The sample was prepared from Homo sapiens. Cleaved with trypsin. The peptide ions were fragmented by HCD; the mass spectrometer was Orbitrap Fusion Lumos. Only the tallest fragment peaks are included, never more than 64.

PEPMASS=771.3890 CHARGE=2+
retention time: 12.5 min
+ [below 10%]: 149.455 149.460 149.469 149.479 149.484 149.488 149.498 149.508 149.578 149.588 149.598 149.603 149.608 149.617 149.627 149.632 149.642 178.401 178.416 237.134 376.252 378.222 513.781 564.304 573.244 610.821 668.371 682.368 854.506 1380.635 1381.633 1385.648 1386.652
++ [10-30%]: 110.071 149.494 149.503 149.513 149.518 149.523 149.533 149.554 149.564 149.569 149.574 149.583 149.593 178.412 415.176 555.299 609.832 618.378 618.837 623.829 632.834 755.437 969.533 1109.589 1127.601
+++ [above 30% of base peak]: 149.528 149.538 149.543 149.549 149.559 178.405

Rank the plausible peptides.
[TMTpro]-ALEHVDGTHVC[Carbamidomethyl] (99%)

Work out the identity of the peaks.
110.071 = immonium H, 376.252 = b1, 415.176 = y3, 513.781 = b7²⁺, 555.299 = b8-H2O²⁺, 564.304 = b8²⁺, 573.244 = y5, 618.378 = b3, 623.829 = b9-H2O²⁺, 632.834 = b9²⁺, 682.368 = b10²⁺, 755.437 = b4, 854.506 = b5, 969.533 = b6, 1109.589 = b8-H2O, 1127.601 = b8

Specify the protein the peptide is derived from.
Integrin beta-4 (ITGB4, P16144), residues 414 to 424.